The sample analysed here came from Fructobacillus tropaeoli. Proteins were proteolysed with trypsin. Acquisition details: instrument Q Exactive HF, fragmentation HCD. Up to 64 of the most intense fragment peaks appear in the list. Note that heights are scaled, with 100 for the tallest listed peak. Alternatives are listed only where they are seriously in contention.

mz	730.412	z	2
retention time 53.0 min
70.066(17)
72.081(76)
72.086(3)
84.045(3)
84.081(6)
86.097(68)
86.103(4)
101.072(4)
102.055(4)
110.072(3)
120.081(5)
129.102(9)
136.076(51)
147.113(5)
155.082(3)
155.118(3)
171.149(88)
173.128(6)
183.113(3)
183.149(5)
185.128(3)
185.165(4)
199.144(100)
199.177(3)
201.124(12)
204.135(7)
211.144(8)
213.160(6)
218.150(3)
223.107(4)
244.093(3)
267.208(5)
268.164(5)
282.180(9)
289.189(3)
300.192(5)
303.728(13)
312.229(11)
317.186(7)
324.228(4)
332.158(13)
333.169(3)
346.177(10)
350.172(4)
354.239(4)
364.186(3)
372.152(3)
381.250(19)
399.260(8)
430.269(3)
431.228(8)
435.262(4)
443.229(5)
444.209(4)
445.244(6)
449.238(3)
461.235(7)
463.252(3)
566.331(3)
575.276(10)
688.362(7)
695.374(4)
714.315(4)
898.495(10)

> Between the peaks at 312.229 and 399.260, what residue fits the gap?
Observed 87.031, residue mass 87.032, matched to serine (S).

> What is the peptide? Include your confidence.
VVLSYPLLNQEGK, probability 99%

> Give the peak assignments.
y(1)+ 147.113, y(2)+ 204.135, y(4)+ 461.235, y(5)+ 575.276, y(6)+ 688.362, y(8)+ 898.495, b(2)+ 199.144, b(3)+ 312.229, b(4)+ 399.260, y(1)-H2O+ 129.102, y(4)-H2O+ 443.229, y(4)-NH3+ 444.209, b(4)-H2O+ 381.250, a(2)+ 171.149, int. LS-CO 173.128, int. LS-H2O 183.113, int. PL-CO 183.149, int. VL-CO 185.165, int. LS 201.124, int. PL 211.144, int. VL 213.160, int. VLS-H2O 282.180, int. VLS 300.192, int. PLL 324.228, int. LSY-H2O 346.177, int. LSY 364.186, int. NQE 372.152, int. VLSY 463.252, int. PLLNQ 566.331, int. PLLNQE 695.374, immonium P 70.066, immonium V 72.081, immonium E-H2O 84.045, immonium K-NH3 84.081, immonium L/I 86.097, immonium Q 101.072, immonium E 102.055, immonium Y 136.076

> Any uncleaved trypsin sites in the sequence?
Count: 0.

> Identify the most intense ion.
Ion: b(2)+. m/z: 199.144. Corresponds to the first 2 residues (VV), charge 1+.

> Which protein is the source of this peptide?
ATP-dependent helicase/DNAse subunit B (AddB) (R53137_KAKDMLNK_00460, A0ABN9YMS3), residues 705 to 717 (shared; other genes: 1).

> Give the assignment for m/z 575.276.
The signal at m/z 575.276 is annotated y(5)+: the last 5 residues (NQEGK), charge 1+.